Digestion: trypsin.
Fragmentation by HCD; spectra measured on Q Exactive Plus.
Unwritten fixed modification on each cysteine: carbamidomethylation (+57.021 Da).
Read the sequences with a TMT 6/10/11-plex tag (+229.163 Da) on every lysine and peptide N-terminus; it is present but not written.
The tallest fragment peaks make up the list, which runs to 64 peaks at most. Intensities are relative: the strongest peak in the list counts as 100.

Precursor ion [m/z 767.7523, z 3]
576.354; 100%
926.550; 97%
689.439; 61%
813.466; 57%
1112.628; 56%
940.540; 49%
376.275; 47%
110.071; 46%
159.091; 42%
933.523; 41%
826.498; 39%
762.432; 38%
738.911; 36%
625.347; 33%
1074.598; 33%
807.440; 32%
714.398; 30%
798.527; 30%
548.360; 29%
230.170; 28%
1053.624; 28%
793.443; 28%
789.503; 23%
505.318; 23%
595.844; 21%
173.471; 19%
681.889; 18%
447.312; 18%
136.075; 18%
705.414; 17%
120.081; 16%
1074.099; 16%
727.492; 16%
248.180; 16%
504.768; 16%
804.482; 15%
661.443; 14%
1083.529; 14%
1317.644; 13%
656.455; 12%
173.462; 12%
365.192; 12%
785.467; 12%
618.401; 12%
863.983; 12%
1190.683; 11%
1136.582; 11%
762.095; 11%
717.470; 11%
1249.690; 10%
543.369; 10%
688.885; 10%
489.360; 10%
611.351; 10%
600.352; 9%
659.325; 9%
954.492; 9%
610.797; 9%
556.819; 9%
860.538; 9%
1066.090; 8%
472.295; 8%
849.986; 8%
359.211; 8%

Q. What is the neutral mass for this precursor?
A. The neutral mass is 2300.235 Da, from (m/z − 1.00728) × 3.

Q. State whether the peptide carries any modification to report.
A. None.

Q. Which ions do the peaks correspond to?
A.
376.28	y1
447.31	y2
548.36	y3
661.44	y4
789.50	y6
860.54	y7
705.41	b5
804.48	b6
933.52	b7
120.08	immonium F
136.08	immonium Y
230.17	whole tag

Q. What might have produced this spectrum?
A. SGIAFVEYESEAGAITAK, very high

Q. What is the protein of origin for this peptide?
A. RRM domain-containing protein (CTHT_0033900, G0S622, Chaetomium thermophilum), residues 211 to 228.

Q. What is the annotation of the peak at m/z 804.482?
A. What appears at m/z 804.482 is b6, namely the first 6 residues (SGIAFV), charge 1+.

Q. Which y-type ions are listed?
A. y1, y2, y3, y4, y6 and y7.

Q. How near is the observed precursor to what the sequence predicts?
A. Error +2.0 ppm vs. calculated m/z 767.7508.